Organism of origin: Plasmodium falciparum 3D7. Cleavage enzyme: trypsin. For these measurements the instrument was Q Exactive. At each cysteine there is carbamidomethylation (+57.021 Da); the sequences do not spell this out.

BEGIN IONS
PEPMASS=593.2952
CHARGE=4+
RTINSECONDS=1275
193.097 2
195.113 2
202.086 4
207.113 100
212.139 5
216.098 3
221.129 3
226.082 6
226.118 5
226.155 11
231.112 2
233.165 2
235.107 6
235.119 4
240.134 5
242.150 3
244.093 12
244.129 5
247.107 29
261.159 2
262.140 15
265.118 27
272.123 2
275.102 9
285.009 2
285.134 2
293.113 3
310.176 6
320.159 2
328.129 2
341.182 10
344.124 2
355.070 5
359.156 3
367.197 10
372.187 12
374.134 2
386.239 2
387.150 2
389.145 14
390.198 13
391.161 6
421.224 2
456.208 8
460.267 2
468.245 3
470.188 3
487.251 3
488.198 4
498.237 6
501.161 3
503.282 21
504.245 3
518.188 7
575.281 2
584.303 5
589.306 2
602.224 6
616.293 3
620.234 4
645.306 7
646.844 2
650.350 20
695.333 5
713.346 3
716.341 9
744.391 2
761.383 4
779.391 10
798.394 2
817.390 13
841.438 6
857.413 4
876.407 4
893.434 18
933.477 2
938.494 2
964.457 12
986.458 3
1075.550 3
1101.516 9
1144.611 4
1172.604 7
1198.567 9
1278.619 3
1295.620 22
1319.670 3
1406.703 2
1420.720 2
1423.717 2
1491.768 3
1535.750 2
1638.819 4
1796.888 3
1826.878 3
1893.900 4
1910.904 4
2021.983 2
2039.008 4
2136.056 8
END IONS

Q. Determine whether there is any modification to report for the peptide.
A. No, none.

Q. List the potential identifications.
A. SFPKDDKEKPPHFTAFMGYK
Assignment confidence: 99%

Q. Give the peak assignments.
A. 207.113 -> a2 | 1295.620 -> y11 | 817.390 -> y7 | 964.457 -> y8 | 367.197 -> y3 | 341.182 -> internal-PKD | 716.341 -> y6 | 1101.516 -> y9 | 1198.567 -> y10 | 456.208 -> internal-PKDD | 2136.056 -> y18 | 645.306 -> y5 | 498.237 -> y4 | 235.107 -> b2 | 310.176 -> y2 | 584.303 -> internal-PKDDK | 2039.008 -> y17 | 1910.904 -> y16 | 488.198 -> internal-DDKE | 359.156 -> internal-KDD | 713.346 -> internal-PKDDKE | 1075.550 -> b9 | 487.251 -> internal-KDDK | 320.159 -> internal-FTA | 575.281 -> b5 | 1423.717 -> y12 | 460.267 -> internal-KPPH | 1406.703 -> b12 | 2021.983 -> y17-NH3 | 386.239 -> internal-KEK | 1535.750 -> b13-H2O
Apparently also in the isolation window: EYNEFLQDK (2+, m/z 593.27): 262.140 -> y2 | 293.113 -> b2 | 390.198 -> y3 | 503.282 -> y4 | 650.350 -> y5 | 779.391 -> y6 | 893.434 -> y7